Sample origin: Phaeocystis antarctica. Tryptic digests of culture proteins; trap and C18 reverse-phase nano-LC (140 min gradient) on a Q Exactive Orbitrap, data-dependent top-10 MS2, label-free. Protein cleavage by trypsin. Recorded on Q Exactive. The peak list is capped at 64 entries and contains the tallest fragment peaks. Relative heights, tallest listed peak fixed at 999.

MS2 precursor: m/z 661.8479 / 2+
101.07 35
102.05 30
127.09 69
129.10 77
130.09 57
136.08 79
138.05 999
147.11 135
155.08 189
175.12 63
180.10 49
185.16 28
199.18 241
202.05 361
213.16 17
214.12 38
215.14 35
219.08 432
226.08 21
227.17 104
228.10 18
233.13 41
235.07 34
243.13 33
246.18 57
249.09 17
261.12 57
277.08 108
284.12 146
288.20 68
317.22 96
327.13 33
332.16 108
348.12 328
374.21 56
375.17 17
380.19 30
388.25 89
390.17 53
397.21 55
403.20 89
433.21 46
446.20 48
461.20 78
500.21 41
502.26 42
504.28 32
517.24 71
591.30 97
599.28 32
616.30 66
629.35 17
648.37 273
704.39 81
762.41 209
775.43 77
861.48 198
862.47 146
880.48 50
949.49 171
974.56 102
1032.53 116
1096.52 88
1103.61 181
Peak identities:
  102.05 imm E
  175.12 y1
  199.18 a2
  227.17 b2
  288.20 y2
  374.21 b3
  504.28 y4
  591.30 y5
  704.39 y6
  775.43 y7
  949.49 y9
  1032.53 y10-CH4SO
  1096.52 y10
Assignment: IIM[+15.9949]SSALSSELR
Estimated probability: 90%
Modified residues: oxidation on M3; Elemental formula: C55H99N15O20S; Theoretical neutral mass: 1321.6912 Da; Intensity explained: 18%; Bonds covered: 8 of 11; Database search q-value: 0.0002; Taxon: Phaeocystis antarctica; Precursor neutral mass: 1321.681 Da; Residues the ladder does not order: S9-E10
Probably mixed in: AM[+15.9949]ELVNPYAAVK [z=2] - y1 147.11, b2 219.08, y2 246.18, y3 317.22, b3 348.12, y4 388.25, b4 461.20, y6 648.37, y7 762.41, y8 861.48, y9 974.56, y10 1103.61